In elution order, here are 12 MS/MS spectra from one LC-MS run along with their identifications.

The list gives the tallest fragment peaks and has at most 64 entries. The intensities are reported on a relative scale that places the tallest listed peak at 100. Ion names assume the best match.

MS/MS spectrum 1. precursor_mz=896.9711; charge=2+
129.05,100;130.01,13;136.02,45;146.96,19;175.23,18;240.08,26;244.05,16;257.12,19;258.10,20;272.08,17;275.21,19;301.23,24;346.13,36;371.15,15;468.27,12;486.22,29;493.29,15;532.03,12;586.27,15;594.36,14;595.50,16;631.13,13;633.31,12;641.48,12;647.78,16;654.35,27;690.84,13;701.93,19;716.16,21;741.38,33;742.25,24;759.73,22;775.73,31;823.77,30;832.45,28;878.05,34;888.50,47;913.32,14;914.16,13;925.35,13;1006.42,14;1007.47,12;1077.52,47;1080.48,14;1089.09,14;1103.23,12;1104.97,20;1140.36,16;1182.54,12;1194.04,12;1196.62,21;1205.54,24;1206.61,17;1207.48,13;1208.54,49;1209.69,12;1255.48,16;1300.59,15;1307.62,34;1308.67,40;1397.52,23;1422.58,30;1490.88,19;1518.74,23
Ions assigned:
146.96,y1
275.21,y2
346.13,y3
493.29,y4
594.36,y5
1006.42,y8
1077.52,y9
1208.54,y10
1307.62,y11
654.35,y11^2
1422.58,y12
775.73,y13^2
371.15,b3
486.22,b4
716.16,b6
1300.59,b11
1518.74,b13
823.77,b14^2
129.05,y1-H2O
257.12,y2-H2O
258.10,y2-NH3
468.27,b4-H2O
1182.54,b10-NH3
1209.69,y10 13C
Best hit: LEKDVMAQRQTFAQK [99%]
Chemical formula: C77H129N23O24S

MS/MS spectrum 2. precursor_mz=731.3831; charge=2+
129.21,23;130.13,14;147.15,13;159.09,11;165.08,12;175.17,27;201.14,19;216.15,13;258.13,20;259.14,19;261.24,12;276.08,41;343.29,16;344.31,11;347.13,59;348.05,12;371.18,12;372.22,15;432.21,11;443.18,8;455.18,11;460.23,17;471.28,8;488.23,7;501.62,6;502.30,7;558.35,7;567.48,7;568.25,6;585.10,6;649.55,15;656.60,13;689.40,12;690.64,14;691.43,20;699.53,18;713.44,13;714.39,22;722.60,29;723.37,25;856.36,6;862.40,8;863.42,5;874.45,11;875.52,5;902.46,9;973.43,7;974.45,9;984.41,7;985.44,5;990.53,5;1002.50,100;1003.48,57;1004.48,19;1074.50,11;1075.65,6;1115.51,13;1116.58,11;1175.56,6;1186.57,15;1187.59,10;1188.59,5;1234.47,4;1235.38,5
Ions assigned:
147.15,y1
1002.50,y9
501.62,y9^2
460.23,b4
902.46,b8
984.41,y9-H2O
443.18,b4-NH3
432.21,a4
874.45,a8
258.13,y2-H2O or b2-H2O
276.08,y2 or b2
347.13,y3 or b3
1115.51,b10 or y10
1186.57,b11 or y11
722.60,prec-H2O^2
1003.48,y9 13C
Best hit: M[+15.9949]QAIPMTLRGAEK [99%]
Chemical formula: C61H108N18O19S2

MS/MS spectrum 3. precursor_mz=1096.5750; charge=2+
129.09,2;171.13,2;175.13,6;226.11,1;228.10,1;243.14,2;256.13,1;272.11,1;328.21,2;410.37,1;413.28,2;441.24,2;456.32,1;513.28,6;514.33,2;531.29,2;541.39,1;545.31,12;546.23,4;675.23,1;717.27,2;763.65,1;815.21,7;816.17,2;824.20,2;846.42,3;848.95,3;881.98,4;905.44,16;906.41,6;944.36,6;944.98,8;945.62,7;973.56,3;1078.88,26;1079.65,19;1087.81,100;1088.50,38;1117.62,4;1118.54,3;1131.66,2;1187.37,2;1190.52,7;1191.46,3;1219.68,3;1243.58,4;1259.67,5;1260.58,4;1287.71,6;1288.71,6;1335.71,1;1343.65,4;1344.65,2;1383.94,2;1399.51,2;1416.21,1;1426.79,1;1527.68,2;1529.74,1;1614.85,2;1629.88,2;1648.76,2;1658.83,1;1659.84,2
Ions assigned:
175.13,y1
545.31,y5
846.42,y8
1117.62,y10
1287.71,y12
228.10,b2
441.24,b4
905.44,b8
1190.52,b11
944.36,b9-H2O
1629.88,b15-H2O
1087.81,prec-H2O^2
1088.50,prec-NH3^2
546.23,y5 13C
906.41,b8 13C
1118.54,y10 13C
1191.46,b11 13C
1288.71,y12 13C
Best hit: NLRGVSYDGLDRSVDVAISR [90%]
Chemical formula: C92H154N30O32

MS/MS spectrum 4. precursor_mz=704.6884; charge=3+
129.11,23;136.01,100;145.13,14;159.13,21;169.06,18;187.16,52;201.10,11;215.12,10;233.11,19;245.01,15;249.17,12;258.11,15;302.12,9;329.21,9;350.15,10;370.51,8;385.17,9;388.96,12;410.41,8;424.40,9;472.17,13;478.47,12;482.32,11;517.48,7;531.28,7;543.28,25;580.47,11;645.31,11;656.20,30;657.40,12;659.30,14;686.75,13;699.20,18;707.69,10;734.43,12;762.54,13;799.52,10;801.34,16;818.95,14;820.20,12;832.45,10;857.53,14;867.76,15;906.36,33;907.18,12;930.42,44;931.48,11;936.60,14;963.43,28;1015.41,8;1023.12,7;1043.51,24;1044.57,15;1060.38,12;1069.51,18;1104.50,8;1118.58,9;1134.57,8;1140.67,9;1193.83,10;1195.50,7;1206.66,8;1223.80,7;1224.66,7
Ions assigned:
385.17,y3
472.17,y4
543.28,y5
410.41,y7^2
906.36,y8
1069.51,y9
801.34,b7
930.42,b8
1043.51,b9
1206.66,b10
129.11,y1-H2O
136.01,imm Y
907.18,y8 13C
931.48,b8 13C
1044.57,b9 13C
Best hit: KTIEVDDELYSYIASHTK [99%]
Chemical formula: C94H146N22O33

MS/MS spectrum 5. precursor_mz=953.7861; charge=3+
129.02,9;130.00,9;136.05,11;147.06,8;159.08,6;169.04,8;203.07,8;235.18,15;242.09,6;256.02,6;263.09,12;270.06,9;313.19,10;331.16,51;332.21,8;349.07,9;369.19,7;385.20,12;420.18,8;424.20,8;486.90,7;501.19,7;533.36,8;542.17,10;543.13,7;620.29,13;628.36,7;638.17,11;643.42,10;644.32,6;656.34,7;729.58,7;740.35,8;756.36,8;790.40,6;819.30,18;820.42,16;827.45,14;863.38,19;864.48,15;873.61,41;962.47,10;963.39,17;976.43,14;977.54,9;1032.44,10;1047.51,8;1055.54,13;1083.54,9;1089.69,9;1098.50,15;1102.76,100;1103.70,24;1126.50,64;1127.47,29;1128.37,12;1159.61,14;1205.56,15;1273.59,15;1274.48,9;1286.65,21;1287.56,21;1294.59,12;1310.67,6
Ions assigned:
147.06,y1
963.39,y8
1126.50,y9
1273.59,y10
643.42,b6
756.36,b7
827.45,b8
1083.54,b10
542.17,b10^2
1310.67,b12
656.34,b12^2
729.58,b13^2
129.02,y1-H2O
130.00,y1-NH3
501.19,y4-NH3
628.36,y5-H2O
1098.50,b19-H2O^2
331.16,a4
1055.54,a10
136.05,imm Y
1127.47,y9 13C
1274.48,y10 13C
Best hit: STIGRQLAQQLNM[+15.9949]EFYDSDQEIEK [90%]
Chemical formula: C121H191N33O45S

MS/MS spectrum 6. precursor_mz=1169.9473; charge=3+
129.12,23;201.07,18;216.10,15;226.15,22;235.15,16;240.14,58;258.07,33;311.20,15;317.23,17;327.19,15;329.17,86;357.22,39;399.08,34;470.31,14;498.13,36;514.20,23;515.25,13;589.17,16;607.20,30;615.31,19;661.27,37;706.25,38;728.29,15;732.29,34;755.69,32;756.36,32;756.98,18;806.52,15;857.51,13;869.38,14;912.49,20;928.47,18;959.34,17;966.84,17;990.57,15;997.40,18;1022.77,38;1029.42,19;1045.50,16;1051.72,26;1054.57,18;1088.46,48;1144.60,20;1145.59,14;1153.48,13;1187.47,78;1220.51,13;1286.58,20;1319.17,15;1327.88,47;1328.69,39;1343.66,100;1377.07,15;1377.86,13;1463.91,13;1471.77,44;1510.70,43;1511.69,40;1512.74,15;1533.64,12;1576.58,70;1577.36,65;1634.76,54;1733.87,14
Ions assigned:
514.20,y5
615.31,y6
728.29,y7
857.51,y8
928.47,y9
1029.42,y10
1510.70,y14
806.52,y15^2
1144.60,y21^2
1327.88,y25^2
1377.07,y26^2
1576.58,y30^2
201.07,b2
258.07,b3
357.22,b4
1220.51,b13
129.12,y1-H2O
240.14,b3-H2O
990.57,b20-H2O^2 or b11-H2O
1511.69,y14 13C
Best hit: LSGVPEGDVPGLVKGNTYLTPQQQTAELTGPVNK [90%]
Chemical formula: C154H251N41O52

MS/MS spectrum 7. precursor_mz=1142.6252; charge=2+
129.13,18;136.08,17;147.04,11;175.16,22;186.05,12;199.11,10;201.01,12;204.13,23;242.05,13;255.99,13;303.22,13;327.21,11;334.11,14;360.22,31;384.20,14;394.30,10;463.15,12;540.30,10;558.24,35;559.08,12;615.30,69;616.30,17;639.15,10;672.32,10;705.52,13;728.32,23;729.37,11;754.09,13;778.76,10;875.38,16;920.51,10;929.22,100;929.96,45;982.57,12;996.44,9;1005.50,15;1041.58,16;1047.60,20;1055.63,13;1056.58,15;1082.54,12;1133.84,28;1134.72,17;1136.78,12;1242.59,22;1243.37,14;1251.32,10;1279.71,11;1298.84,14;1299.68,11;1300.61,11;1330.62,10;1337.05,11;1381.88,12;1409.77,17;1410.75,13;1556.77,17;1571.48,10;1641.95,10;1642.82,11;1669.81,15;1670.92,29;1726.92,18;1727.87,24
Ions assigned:
147.04,y1
204.13,y2
303.22,y3
360.22,y4
558.24,y6
615.30,y7
728.32,y8
1279.71,y13
929.22,y18^2
242.05,b3
639.15,b7
1005.50,b10
1409.77,b14
705.52,b14^2
1556.77,b15
1669.81,b16
1726.92,b17
186.05,y2-H2O
540.30,y6-H2O
129.13,b2 or y1-H2O
875.38,b9-NH3 or y9
1133.84,prec-H2O^2
559.08,y6 13C
616.30,y7 13C
729.37,y8 13C
1410.75,b14 13C
Best hit: AGLADPNRPIGSFLFLGPTGVGK [99%]
Chemical formula: C105H166N28O29

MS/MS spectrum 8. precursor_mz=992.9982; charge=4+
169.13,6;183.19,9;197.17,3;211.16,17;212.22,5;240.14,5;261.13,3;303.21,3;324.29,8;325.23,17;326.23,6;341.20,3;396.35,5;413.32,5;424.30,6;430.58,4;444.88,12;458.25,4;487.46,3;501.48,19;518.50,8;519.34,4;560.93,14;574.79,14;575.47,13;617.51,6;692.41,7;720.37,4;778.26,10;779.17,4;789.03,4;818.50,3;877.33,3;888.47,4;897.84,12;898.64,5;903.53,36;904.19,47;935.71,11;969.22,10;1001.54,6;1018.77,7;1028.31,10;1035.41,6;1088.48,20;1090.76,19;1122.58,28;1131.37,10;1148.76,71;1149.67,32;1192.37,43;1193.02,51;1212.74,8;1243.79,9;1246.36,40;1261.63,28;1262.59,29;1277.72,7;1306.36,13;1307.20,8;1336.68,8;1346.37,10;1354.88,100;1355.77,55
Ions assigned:
969.22,y16^2
1018.77,y17^2
1148.76,y19^2
1192.37,y20^2
1277.72,y22^2
1306.36,y23^2
1354.88,y24^2
903.53,y24^3
1028.31,y27^3
211.16,b2
720.37,b6
888.47,b8
444.88,b8^2
1001.54,b9
501.48,b9^2
574.79,b10^2
1261.63,b11
1243.79,b11-H2O
183.19,a2
692.41,a6
Best hit: IPAWDHPALFIPGGNSPYVSEQYRDDLLAQFPQAR [90%]
Chemical formula: C183H266N48O52

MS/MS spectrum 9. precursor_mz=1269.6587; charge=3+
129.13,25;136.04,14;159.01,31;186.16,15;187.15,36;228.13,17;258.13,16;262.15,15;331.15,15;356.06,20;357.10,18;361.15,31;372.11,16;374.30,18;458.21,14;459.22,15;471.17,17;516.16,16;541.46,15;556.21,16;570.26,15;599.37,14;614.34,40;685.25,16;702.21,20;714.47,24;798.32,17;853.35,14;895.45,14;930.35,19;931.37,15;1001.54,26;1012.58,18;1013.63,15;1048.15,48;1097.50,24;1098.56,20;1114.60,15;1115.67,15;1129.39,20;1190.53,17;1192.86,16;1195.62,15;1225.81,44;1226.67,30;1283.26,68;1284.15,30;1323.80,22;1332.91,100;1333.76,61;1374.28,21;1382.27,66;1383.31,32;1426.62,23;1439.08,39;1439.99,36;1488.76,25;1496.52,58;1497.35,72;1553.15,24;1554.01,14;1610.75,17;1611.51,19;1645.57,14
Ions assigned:
374.30,y3
714.47,y6
1001.54,y9
1610.75,y30^2
187.15,b2
258.13,b3
372.11,b4
459.22,b5
1225.81,b24^2
129.13,y1-H2O
228.13,y2-H2O
570.26,b6-NH3
159.01,a2
1114.60,y10 or b11
1195.62,b12-H2O or y22-H2O^2
136.04,imm Y
Best hit: SVANSQSIDLVVDANTVAYNSSDVKDITADVLKQVK [90%]
Chemical formula: C163H272N44O60

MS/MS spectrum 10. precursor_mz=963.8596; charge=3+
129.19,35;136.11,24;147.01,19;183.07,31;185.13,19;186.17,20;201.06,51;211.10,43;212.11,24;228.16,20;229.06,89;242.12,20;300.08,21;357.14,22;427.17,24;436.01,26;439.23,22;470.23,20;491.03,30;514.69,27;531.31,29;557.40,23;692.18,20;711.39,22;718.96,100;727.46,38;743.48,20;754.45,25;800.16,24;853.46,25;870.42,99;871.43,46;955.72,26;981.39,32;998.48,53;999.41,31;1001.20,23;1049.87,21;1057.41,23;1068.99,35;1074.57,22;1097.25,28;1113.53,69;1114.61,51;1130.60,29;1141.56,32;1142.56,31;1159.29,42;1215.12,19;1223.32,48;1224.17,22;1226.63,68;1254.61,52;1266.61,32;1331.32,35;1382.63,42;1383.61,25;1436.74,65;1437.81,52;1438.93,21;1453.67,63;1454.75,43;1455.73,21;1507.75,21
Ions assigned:
147.01,y1
531.31,y4
870.42,y7
998.48,y8
1113.53,y9
557.40,y9^2
1226.63,y10
1436.74,y12
718.96,y12^2
1507.75,y13
754.45,y13^2
1074.57,y18^2
1223.32,y21^2
1331.32,y23^2
229.06,b2
514.69,b9^2
1141.56,b10
1254.61,b11
1382.63,b12
692.18,b12^2
1453.67,b13
727.46,b13^2
853.46,y7-NH3
427.17,b4-H2O
201.06,a2
871.43,y7 13C
999.41,y8 13C
1114.61,y9 13C
1383.61,b12 13C
1437.81,y12 13C
1454.75,b13 13C
Best hit: DLSEAQVERLLQAPLIDQPLELRDK [99%]
Chemical formula: C126H213N35O42

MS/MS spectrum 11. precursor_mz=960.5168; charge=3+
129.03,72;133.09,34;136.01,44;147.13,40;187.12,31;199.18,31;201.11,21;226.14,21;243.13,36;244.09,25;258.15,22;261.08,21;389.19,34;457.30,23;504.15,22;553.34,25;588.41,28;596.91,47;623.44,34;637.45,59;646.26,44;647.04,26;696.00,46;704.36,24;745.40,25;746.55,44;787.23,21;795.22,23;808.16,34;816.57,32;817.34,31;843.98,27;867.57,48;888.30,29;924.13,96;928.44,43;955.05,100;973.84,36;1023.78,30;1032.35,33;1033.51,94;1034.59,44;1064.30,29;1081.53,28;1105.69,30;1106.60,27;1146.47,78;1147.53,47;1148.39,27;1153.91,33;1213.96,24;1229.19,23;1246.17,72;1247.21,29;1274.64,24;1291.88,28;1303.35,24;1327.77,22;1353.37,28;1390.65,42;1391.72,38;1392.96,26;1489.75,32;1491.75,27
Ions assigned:
147.13,y1
389.19,y3
504.15,y4
704.36,y6
1033.51,y9
1146.47,y10
1274.64,y11
1489.75,y13
745.40,y13^2
795.22,y14^2
888.30,y16^2
457.30,b4
1105.69,b9
553.34,b9^2
596.91,b10^2
1291.88,b11
646.26,b11^2
1390.65,b12
696.00,b12^2
1491.75,b13
746.55,b13^2
867.57,b15^2
924.13,b16^2
1032.35,b18^2
1246.17,b22^2
129.03,y1-H2O
258.15,y2-H2O
199.18,a2
1034.59,y9 13C
1147.53,y10 13C
1391.72,b12 13C
Best hit: ILDDLRHLESVVTNKISEIEADLEK [99%]
Chemical formula: C125H211N33O44

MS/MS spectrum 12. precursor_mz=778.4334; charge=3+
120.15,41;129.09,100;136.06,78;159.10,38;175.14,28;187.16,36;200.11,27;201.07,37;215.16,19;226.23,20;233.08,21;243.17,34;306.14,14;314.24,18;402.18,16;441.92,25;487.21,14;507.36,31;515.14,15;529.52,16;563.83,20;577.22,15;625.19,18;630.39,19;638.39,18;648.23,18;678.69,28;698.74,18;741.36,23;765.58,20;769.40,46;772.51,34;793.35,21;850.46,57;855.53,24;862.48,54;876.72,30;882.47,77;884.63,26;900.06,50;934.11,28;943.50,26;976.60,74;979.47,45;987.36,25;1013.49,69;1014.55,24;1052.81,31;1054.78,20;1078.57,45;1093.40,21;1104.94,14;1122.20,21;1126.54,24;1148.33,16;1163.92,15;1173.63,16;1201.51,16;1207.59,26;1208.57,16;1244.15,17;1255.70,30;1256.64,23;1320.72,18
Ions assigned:
402.18,y3
630.39,y5
793.35,y6
850.46,y7
979.47,y8
1078.57,y9
1207.59,y10
1320.72,y11
678.69,y17^3
201.07,b2
769.40,b7
882.47,b8
441.92,b8^2
1013.49,b9
507.36,b9^2
1126.54,b10
563.83,b10^2
1255.70,b11
129.09,y1-H2O
638.39,b6-H2O
772.51,prec-H2O^3
136.06,imm Y
1014.55,b9 13C
1208.57,y10 13C
1256.64,b11 13C
Best hit: TVVREAIIMLEVEGYVEVRK [99%]
Chemical formula: C104H177N27O31S

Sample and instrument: Proteins were cut into peptides with trypsin. Fragmentation by HCD; spectra measured on Orbitrap Fusion. Fragment tolerance: 0.5 m/z.